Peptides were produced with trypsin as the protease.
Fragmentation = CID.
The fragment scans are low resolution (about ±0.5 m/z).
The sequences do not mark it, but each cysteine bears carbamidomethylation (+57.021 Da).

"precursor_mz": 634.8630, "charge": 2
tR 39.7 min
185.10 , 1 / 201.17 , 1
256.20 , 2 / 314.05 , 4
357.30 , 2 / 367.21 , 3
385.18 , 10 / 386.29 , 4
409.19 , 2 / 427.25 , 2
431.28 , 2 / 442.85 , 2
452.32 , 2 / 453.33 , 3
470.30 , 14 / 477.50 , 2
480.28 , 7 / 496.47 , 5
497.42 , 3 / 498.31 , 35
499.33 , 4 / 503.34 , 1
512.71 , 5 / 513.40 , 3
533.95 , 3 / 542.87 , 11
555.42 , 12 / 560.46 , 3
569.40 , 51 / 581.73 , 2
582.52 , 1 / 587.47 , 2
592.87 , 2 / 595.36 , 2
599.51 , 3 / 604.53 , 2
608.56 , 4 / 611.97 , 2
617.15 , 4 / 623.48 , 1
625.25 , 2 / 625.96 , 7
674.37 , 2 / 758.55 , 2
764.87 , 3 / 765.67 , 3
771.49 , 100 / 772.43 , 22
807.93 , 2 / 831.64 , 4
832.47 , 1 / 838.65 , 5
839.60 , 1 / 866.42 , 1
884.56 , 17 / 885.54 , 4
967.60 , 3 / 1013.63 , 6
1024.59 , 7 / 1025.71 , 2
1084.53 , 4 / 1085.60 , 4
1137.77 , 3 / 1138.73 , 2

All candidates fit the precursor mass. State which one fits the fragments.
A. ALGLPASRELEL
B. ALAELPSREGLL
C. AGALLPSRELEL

Candidate B.

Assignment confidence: 0.99
Identified fragments: 256.20 b3, 367.21 b4-H2O, 385.18 b4, 431.28 y4, 442.85 y8++, 470.30 a5, 480.28 b5-H2O, 498.31 b5, 499.33 b5 isotope, 542.87 y10++, 569.40 b11++ or y5-H2O, 595.36 b6, 599.51 y11++, 625.96 precursor-H2O++, 771.49 y7, 772.43 y7 isotope, 838.65 b8, 839.60 b8 isotope, 884.56 y8, 885.54 y8 isotope, 967.60 b9, 1013.63 y9, 1024.59 b10, 1025.71 b10 isotope, 1137.77 b11, 1138.73 b11 isotope